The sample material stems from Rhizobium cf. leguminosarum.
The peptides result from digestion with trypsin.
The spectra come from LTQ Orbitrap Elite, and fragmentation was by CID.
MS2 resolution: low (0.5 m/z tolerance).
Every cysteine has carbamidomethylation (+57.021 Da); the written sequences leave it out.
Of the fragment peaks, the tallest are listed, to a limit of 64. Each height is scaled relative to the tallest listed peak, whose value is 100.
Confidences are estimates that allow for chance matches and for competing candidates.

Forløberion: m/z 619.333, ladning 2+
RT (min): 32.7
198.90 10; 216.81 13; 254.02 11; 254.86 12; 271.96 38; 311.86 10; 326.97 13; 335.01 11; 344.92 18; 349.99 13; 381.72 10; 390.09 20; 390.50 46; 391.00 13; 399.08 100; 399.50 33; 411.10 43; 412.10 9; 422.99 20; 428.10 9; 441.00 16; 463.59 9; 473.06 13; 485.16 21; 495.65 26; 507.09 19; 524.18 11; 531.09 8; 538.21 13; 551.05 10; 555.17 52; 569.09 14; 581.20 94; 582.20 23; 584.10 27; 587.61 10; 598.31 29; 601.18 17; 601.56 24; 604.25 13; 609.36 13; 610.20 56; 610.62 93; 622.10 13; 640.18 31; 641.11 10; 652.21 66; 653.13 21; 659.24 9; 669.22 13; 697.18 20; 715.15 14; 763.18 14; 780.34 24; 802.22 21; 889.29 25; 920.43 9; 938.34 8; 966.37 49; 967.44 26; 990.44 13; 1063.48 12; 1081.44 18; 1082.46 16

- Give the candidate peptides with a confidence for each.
  (pyro)-QISEQAGIRPR
Posterior probability: 0.99
Could also be: none

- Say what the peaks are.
  y7++ (399.08), y5-NH3+ (581.20), parent-H2O++ (610.62), b9+ (966.37), y3-NH3+ (411.10), y2+ (271.96), b6+ (640.18), y5+ (598.31), b9+ 13C (967.44), y7-NH3+ (780.34), y5-NH3+ 13C (582.20), b7+ (697.18), b4-H2O+ (422.99), b4+ (441.00), b5+ (569.09), y6+ (669.22), b6-H2O+ (622.10), b10+ (1063.48), y4-NH3+ (524.18), y2-H2O+ (254.02), b5-H2O+ (551.05), b6+ 13C (641.11), y3+ (428.10), y3-NH3+ 13C (412.10)

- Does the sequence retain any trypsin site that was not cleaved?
  There are none.

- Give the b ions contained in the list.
  b4, b5, b6, b7, b9 and b10.

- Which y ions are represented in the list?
  y2, y3, y5, y6 and y7.